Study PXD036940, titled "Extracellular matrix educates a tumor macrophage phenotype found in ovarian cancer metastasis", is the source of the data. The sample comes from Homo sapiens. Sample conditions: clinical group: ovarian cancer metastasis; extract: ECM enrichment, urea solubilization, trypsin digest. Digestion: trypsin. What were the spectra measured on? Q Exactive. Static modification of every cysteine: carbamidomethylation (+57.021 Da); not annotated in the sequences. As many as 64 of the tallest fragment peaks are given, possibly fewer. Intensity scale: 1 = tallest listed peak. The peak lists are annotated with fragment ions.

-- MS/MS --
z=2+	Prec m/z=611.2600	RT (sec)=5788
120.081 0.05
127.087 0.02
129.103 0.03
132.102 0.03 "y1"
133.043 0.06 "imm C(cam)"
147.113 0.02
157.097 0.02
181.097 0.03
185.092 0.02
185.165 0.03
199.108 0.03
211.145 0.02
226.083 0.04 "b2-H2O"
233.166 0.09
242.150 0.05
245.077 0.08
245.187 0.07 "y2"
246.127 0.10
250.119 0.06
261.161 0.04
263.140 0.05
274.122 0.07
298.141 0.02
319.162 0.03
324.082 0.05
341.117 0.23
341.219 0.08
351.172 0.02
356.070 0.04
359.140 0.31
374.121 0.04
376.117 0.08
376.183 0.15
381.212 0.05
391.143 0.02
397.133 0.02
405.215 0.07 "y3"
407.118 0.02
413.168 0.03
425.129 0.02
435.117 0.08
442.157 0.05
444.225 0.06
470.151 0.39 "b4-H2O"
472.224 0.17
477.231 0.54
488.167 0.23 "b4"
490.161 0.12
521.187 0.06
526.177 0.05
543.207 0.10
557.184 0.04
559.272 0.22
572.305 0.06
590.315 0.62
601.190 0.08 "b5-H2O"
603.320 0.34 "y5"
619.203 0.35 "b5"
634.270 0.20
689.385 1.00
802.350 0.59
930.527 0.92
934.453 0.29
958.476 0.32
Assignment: ENDEMPTCLL
How sure: 0.99
Modifications: only the fixed ones
Precursor mass error: +0.1 ppm
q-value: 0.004
Protein match: Mimecan (OGN, P20774)
Location: 87-96
Taxon: Homo sapiens
Neutral mass: 1220.505 Da
Residues the ladder does not order: E1-E4, P6-T7